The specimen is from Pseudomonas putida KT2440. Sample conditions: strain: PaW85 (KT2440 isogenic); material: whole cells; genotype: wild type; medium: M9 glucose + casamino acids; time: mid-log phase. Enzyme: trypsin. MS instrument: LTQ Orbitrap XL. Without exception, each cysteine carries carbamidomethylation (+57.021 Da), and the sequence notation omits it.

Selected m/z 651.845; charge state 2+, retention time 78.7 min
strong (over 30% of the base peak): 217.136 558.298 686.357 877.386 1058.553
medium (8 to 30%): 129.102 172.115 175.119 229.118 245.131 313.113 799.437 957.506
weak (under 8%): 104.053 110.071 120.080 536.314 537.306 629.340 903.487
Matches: {"MITGTLQPTQGR": 0.99}
Monoisotopic mass: 1301.6762 Da; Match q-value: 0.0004; Protein match: Lipopolysaccharide ABC export system, ATP-binding protein (PP_1779, Q88LZ7); Species: Pseudomonas putida; Measured neutral mass: 1301.675 Da; Order not fixed by the main ion series: M1-I2, G4-T5, P8-G11
Marked peaks:
imm. M	104.05
y(1)	175.12
a(2)	217.14
b(2)	245.13
y(5)	558.30
y(6)	686.36
y(7)	799.44
y(9)	957.51
y(10)	1058.55